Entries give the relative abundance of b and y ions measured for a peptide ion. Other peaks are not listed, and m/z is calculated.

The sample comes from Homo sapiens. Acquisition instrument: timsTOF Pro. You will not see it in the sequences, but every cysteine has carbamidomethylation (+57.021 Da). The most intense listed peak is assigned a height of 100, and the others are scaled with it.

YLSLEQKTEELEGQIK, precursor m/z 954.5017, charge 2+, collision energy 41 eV
277.155: 57 (b2)
445.277: 23 (y4)
574.320: 55 (y5)
687.404: 48 (y6)
734.372: 36 (b6)
816.446: 47 (y7)
862.467: 10 (b7)
945.489: 87 (y8)
1046.536: 100 (y9)
1174.631: 51 (y10)
1302.690: 48 (y11)
1463.726: 24 (b12)

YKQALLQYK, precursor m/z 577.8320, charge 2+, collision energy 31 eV
292.166: 13 (b2)
310.176: 22 (y2)
420.224: 96 (b3)
438.235: 28 (y3)
551.319: 49 (y4)
604.345: 33 (b5)
664.403: 100 (y5)
717.429: 38 (b6)
735.440: 71 (y6)
845.488: 10 (b7)
863.499: 51 (y7)
1008.551: 53 (b8)

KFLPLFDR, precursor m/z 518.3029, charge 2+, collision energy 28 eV
389.255: 35 (b3)
437.214: 11 (y3)
486.307: 3 (b4)
550.298: 26 (y4)
647.351: 100 (y5)
746.460: 3 (b6)
760.435: 54 (y6)
861.487: 11 (b7)
907.504: 50 (y7)

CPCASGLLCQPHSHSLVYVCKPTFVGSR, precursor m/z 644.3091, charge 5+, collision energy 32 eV
258.091: 33 (b2)
319.172: 47 (y3)
418.121: 39 (b3)
418.241: 24 (y4)
446.256: 39 (y8^2+)
489.158: 45 (b4)
526.271: 37 (y9^2+)
565.309: 14 (y5)
575.805: 61 (y10^2+)
576.190: 15 (b5)
633.212: 60 (b6)
657.337: 17 (y11^2+)
666.357: 44 (y6)
706.871: 50 (y12^2+)
746.296: 45 (b7)
763.410: 39 (y7)
763.413: 75 (y13^2+)
806.929: 32 (y14^2+)
859.380: 17 (b8)
891.505: 67 (y8)
918.975: 60 (y16^2+)
1036.031: 100 (y18^2+)
1051.535: 16 (y9)
1276.587: 42 (b22^2+)

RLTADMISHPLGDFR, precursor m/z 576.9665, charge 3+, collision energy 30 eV
322.187: 44 (y2)
352.690: 100 (y6^2+)
442.277: 9 (b4)
464.735: 44 (y8^2+)
494.236: 34 (y4)
557.304: 33 (b5)
607.320: 37 (y5)
688.345: 8 (b6)
704.356: 45 (b13^2+)
704.373: 38 (y6)
801.429: 19 (b7)
841.432: 23 (y7)
888.461: 29 (b8)
928.464: 21 (y8)